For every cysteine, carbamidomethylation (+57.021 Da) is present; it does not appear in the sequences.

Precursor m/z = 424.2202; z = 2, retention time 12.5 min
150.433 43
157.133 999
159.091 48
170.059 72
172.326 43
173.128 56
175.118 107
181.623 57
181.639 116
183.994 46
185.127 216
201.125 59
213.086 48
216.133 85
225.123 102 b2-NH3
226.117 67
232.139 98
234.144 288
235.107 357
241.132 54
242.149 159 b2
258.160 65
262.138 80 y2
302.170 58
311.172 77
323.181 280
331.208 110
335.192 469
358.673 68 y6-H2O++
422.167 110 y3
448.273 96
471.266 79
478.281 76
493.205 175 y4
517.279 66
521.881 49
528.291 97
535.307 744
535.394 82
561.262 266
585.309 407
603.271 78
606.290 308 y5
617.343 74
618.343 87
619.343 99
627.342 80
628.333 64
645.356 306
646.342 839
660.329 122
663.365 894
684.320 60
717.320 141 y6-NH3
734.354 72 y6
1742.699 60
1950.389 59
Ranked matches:
1. LQIACDK, probability 90%
Calculated monoisotopic mass: 846.4269 Da | Precursor error: -1.3 ppm | Explained intensity: 12% | Backbone bonds with an ion: 5 of 6 | Species: Saccharomyces cerevisiae | Neutral mass: 846.426 Da | Stretches of unproven order: D6-K7
Likely also present: ALQSLTSK (2+), giving b2 (185.13); y2 (234.14); y3 (335.19); y4 (448.27); y5 (535.31); y6 (663.37)

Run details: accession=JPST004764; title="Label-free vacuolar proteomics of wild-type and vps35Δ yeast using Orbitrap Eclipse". Sample: Saccharomyces cerevisiae. Experimental condition: strain: BY4741; material: isolated vacuoles; genotype: vps35 deletion; time: stationary phase. Digest: trypsin. Tandem mass spectra were obtained on Orbitrap Eclipse by means of HCD fragmentation.